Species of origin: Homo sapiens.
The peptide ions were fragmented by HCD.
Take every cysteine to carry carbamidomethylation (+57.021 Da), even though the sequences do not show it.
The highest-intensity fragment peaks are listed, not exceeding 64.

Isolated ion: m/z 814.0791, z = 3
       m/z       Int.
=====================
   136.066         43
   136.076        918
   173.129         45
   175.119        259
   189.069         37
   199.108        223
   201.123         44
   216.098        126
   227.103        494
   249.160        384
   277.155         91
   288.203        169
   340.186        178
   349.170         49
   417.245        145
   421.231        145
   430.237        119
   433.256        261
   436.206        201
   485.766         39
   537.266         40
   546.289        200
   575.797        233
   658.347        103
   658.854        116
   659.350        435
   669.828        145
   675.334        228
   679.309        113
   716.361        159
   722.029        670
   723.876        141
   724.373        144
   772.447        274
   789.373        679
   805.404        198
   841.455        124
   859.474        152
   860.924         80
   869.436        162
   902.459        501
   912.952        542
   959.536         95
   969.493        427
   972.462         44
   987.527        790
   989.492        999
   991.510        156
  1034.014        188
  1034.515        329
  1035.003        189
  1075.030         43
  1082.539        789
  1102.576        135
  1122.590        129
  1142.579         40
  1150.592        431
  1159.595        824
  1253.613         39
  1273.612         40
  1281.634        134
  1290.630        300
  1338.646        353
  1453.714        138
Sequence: RLYPELSQYMGLSLNEEEIR
Confidence: 0.99
Modified residues: none
Chemical formula: C107H170N28O35S
Explained intensity: 67%
Protein match: Syntenin-1 (SDCBP, O00560)
Precursor neutral mass: 2439.215 Da
Assigned peaks: Imm-Y at 136.076; int LS-28 at 173.129; y1 at 175.119; int MG at 189.069; int PE-28 at 199.108; int LS at 201.123; int SQ at 216.098; int PE at 227.103; int LY-28 at 249.160; int LY at 277.155; y2 at 288.203; int PEL at 340.186; y3 at 417.245; b7-18(2+) at 421.231; b7(2+) at 430.237; b3 at 433.256; y4 at 546.289; b9(2+) at 575.797; b5 at 659.350; b11(2+) at 669.828; y5 at 675.334; y6 at 789.373; b7-18 at 841.455; b7 at 859.474; y7 at 902.459; a8 at 959.536; y8-17 at 972.462; b8 at 987.527; y8 at 989.492; y9 at 1102.576; a9 at 1122.590; y19(2+) at 1142.579; b9 at 1150.592; y10 at 1159.595; y11-17 at 1273.612; b10 at 1281.634; y11 at 1290.630; b11 at 1338.646; y12 at 1453.714